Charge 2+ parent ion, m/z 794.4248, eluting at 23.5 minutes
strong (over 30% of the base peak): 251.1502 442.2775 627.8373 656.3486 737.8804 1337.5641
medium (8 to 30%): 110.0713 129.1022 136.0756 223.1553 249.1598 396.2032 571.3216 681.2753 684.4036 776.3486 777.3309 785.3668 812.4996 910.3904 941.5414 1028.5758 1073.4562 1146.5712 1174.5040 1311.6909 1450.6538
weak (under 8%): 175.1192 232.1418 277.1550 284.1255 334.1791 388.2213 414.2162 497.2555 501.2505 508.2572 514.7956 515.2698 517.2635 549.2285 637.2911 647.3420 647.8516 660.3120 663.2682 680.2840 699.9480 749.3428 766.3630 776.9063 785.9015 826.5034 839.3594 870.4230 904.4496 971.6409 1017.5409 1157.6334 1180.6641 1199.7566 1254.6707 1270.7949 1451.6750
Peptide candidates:
1. LYGPESEKLEPGLR (firm, 99%)
Molecular formula: C71H114N18O23
Calculated monoisotopic mass: 1586.8304 Da
Precursor mass error: +2.9 ppm
Backbone bonds with an ion: 10 of 13
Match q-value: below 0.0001
Organism: Cellulophaga lytica
Measured neutral mass: 1586.835 Da
Ions assigned: imm Y at 136.0756, y1+ at 175.1192, a2+ at 249.1598, b2+ at 277.1550, internal-GPE at 284.1255, b3+ at 334.1791, y4+ at 442.2775, y9++ at 514.7956, y5+ at 571.3216, y11++ at 627.8373, y12-H2O++ at 647.3420, y12++ at 656.3486, y6+ at 684.4036, y13++ at 737.8804, b7+ at 776.3486, prec-NH3++ at 785.9015, y7+ at 812.4996, b8+ at 904.4496, y8+ at 941.5414, y9+ at 1028.5758, b10+ at 1146.5712, y11+ at 1254.6707, y12+ at 1311.6909

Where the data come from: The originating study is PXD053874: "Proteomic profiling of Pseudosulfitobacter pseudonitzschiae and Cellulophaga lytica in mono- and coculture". The study covers Cellulophaga lytica and Pseudosulfitobacter pseudonitzschiae. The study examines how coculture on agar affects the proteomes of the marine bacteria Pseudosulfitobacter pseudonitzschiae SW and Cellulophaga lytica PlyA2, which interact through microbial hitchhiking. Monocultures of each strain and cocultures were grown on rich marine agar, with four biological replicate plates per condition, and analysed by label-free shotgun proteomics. Sample details: material: cells from agar colonies; medium: RMAR agar (1.2% agar). The proteins had been digested by trypsin. MS2 spectra: HCD, acquired on Orbitrap Exploris 480.